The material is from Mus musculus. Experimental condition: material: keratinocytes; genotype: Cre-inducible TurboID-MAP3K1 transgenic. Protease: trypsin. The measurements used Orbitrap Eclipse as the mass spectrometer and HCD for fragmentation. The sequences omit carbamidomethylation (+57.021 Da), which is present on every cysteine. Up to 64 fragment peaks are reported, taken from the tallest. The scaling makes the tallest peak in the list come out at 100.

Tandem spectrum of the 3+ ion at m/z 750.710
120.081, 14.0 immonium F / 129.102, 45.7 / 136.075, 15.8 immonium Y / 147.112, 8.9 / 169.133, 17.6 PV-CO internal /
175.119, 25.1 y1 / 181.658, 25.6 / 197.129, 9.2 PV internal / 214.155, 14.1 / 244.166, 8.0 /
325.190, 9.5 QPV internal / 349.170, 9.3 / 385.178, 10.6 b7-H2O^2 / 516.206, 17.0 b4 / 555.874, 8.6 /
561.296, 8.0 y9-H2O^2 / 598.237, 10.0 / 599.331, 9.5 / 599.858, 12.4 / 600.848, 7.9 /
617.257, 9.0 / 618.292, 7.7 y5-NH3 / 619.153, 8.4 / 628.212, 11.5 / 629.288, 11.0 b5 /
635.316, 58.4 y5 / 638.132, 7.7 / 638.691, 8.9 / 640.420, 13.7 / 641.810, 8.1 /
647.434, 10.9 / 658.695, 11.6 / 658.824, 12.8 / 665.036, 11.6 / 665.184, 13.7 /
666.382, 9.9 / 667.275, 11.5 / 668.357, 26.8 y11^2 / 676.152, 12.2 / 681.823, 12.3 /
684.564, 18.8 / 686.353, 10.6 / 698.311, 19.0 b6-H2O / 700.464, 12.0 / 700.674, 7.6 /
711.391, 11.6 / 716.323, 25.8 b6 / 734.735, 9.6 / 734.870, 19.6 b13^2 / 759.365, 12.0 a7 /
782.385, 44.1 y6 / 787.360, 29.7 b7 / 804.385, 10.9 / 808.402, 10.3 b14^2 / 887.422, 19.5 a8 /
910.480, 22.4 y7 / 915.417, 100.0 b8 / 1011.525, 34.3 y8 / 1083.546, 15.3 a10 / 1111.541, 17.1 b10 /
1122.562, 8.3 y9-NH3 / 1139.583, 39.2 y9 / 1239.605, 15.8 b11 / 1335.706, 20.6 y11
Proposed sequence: S(+27.99)REDLSAQPVQTKFPAYER
Assignment confidence: low
Other contenders: (+27.99)-SREDLSAQPVQTKFPAYER, low
These differ only in where the modification sits.
Measured neutral mass: 2249.108 Da